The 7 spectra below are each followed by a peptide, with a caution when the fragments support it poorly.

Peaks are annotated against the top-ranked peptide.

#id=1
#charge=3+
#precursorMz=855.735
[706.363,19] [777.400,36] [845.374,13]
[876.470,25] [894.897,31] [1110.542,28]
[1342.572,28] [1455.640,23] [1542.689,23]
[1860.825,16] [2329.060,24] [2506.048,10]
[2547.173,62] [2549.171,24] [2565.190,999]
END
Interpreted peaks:
706.363: y5
777.400: y6
876.470: y7
1110.542: y9
2329.060: y19
1342.572: b11
1542.689: b13
845.374: b14 2+
894.897: b15 2+
2565.190: precursor
ID: VHTVRDEEC[Carbamidomethyl]SELSM[Oxidation]VADK[hydroxyisobutyryl]TEK
Assignment confidence: low

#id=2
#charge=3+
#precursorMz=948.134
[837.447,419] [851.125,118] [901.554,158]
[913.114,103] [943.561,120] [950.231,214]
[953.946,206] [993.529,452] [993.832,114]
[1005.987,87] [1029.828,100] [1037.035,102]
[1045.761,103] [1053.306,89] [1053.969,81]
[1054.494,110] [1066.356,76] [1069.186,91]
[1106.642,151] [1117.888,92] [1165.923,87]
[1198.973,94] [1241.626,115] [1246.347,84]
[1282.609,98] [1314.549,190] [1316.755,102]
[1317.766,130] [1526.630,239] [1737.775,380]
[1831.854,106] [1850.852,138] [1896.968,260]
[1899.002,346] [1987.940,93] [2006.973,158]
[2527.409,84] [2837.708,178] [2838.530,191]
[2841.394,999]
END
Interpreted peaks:
837.447: y6
993.529: y8
1106.642: y9
1316.755: y11
1241.626: y21 2+
1314.549: b11
1526.630: b13
953.946: b17 2+
1831.854: b16-H2O
1987.940: b18-H2O
1317.766: y11 M+1
ID: SSWWTHVEM[Oxidation]GPPDPILGVTEAFK[hydroxyisobutyryl]R
Assignment confidence: low

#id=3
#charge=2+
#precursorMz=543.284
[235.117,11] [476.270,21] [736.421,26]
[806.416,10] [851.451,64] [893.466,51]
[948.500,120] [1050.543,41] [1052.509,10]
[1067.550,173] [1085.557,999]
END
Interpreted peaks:
476.270: y3
736.421: y5
851.451: y6
948.500: y7
235.117: b2
806.416: b6-H2O
1085.557: precursor
ID: HPDIFK[hydroxyisobutyryl]DK
Assignment confidence: high
Monoisotopic mass: 1084.5553 Da
Protein: Flavin-containing monooxygenase 1 (Fmo1, P50285)

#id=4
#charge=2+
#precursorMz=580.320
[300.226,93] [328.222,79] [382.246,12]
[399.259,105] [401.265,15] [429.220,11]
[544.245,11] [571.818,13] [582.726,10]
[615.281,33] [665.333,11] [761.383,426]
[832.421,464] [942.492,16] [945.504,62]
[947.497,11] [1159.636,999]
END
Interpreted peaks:
761.383: y7
832.421: y8
945.504: y9
328.222: b2
399.259: b3
942.492: b8
300.226: a2
1159.636: precursor
544.245: internal PSLMD
615.281: internal PSLMDA
ID: K[hydroxyisobutyryl]LAPSLMDAK
Assignment confidence: low

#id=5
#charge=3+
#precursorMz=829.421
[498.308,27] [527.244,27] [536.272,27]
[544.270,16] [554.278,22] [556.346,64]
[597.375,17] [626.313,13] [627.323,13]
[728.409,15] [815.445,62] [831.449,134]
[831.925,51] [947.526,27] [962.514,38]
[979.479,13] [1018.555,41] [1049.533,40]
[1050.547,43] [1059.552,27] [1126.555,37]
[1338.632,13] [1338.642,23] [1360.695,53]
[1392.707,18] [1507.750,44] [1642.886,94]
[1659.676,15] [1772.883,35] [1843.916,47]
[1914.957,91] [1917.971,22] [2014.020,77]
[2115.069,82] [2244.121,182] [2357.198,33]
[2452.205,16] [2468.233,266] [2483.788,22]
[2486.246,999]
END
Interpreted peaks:
498.308: y3
597.375: y4
728.409: y5
815.445: y6
962.514: y7
1360.695: y11
1507.750: y12
1772.883: y14
1843.916: y15
1914.957: y16
2014.020: y17
2115.069: y18
2244.121: y19
2357.198: y20
979.479: b9
1126.555: b10
1338.632: b12
554.278: b5-H2O
2486.246: precursor
ID: ELETVAAHQFPDVSFSMVHK[hydroxyisobutyryl]K
Assignment confidence: high
Monoisotopic mass: 2485.2311 Da
Protein: BOS complex subunit NCLN (Ncln, Q8VCM8)

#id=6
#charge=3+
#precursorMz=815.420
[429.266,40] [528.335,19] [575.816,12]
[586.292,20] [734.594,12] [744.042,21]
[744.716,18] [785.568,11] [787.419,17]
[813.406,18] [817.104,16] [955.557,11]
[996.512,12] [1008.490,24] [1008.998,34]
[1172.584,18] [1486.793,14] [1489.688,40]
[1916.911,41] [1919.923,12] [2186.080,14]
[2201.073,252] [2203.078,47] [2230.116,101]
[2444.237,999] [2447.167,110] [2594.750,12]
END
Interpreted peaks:
813.406: y7
586.292: y10 2+
1489.688: y14
1916.911: y17
1008.490: y18 2+
2230.116: y19
744.042: y19 3+
429.266: b3
528.335: b4
955.557: b7
2444.237: precursor
1008.998: y18 2+ M+1
ID: TIK[hydroxyisobutyryl]VWQLGSSSPNFTLEGHEK
Assignment confidence: low

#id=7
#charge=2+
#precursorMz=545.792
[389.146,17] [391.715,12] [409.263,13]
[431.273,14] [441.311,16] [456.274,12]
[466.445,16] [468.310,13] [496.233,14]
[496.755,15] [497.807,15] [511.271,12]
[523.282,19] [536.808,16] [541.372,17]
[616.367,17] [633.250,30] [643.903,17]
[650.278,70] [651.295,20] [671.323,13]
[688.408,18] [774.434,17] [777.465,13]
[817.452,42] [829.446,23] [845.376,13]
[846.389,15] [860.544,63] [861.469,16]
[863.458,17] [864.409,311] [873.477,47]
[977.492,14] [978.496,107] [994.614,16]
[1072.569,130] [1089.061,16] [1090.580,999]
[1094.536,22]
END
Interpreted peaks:
650.278: y5
864.409: y6
977.492: y7
829.446: b6
633.250: y5-NH3
1090.580: precursor
389.146: internal QME
ID: LIK[hydroxyisobutyryl]QMEDK
Assignment confidence: high
Monoisotopic mass: 1089.5740 Da
Protein: Cingulin-like protein 1 (Cgnl1, Q6AW69)

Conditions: The sample was taken from Mus musculus. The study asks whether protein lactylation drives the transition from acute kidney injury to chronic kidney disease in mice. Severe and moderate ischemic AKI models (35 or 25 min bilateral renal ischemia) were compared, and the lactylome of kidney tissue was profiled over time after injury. The proteins were cleaved with trypsin. MS/MS acquired on timsTOF Pro. Note that fragments of known charge are reported as if singly charged.